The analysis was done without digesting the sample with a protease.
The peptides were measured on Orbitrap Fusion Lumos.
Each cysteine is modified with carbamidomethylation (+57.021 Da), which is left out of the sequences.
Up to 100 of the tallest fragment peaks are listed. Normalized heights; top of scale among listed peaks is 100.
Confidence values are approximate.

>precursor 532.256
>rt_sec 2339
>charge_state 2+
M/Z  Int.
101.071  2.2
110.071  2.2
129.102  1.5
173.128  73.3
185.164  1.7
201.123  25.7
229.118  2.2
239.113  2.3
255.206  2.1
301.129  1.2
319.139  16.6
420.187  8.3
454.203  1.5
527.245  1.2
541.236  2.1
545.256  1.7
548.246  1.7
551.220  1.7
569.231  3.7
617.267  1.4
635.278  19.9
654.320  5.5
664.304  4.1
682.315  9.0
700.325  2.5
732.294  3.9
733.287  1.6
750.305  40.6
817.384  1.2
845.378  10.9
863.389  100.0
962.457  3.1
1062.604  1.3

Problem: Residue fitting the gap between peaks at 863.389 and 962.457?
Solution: Delta = 99.068; match: valine (V) (residue mass 99.068).

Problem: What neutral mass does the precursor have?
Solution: Take the m/z, subtract 1.00728, multiply what remains by 2, and you get 1062.497 Da.

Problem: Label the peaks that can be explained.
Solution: y2 +HY 319.14, y3 +T 420.19, y4 +Q 548.25, y5 +S 635.28, y6 +D 750.31, y7 +I 863.39, y8 +V 962.46, b2 +TV 201.12, y2-H2O 301.13, y5-H2O 617.27, y6-H2O 732.29, y7-H2O 845.38, a2 173.13, internal-ID 229.12, internal-TH 239.11, internal-SQTH 454.20, imm(Q) 101.07, imm(H) 110.07

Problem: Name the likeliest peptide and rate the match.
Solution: TVIDSQTHY
Chance of being right: 0.99
Competing matches: none

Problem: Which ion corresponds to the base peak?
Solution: m/z 863.389 corresponds to y7, i.e. the last 7 residues (IDSQTHY), charge 1+.